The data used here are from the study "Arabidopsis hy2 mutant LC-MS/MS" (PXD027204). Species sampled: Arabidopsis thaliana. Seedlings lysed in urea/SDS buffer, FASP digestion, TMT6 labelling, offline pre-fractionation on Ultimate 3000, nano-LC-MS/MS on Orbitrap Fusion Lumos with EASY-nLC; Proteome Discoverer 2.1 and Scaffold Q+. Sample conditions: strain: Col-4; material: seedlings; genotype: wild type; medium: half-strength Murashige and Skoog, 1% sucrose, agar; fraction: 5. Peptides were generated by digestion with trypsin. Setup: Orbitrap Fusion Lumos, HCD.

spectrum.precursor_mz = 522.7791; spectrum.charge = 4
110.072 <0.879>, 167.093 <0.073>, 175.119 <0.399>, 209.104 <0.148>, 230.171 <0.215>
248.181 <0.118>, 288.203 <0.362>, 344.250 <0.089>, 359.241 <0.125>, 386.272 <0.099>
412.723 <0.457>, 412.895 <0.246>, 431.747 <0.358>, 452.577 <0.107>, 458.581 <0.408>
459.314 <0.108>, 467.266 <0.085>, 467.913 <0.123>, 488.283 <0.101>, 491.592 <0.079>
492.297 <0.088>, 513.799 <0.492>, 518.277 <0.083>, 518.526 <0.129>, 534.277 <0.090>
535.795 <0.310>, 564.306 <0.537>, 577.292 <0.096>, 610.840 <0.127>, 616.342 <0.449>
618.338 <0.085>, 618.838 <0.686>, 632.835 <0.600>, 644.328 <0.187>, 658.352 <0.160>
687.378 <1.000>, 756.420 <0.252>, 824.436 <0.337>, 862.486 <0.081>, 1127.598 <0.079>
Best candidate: (+229.16)-C(+57.02)K(+229.16)DAHGHHAQEALR
Certainty: 99%
Modified residues: a TMT 6/10/11-plex tag on the N-terminus, carbamidomethylation on C1 and a TMT 6/10/11-plex tag on K2
Formula: C82[13C]8H144N28[15N]2O25S
Calculated monoisotopic mass: 2087.0849 Da
Mass error: +1.2 ppm
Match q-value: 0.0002
Neutral mass: 2087.087 Da
Order not shown by the fragments: C1-D3
Matched peaks: 110.072 imm H, 175.119 y(1), 209.104 internal-AH, 230.171 whole tag, 288.203 y(2), 359.241 y(3), 412.723 y(7)²⁺, 431.747 b(3)²⁺, 467.266 b(4)²⁺, 467.913 b(8)³⁺, 488.283 y(4), 491.592 b(9)³⁺, 518.277 precursor-H2O⁴⁺, 518.526 precursor-NH3⁴⁺, 534.277 b(10)³⁺, 535.795 b(5)²⁺, 564.306 b(6)²⁺, 577.292 b(11)³⁺, 616.342 y(5), 632.835 b(7)²⁺, 687.378 y(6), 824.436 y(7), 862.486 b(3), 1127.598 b(6)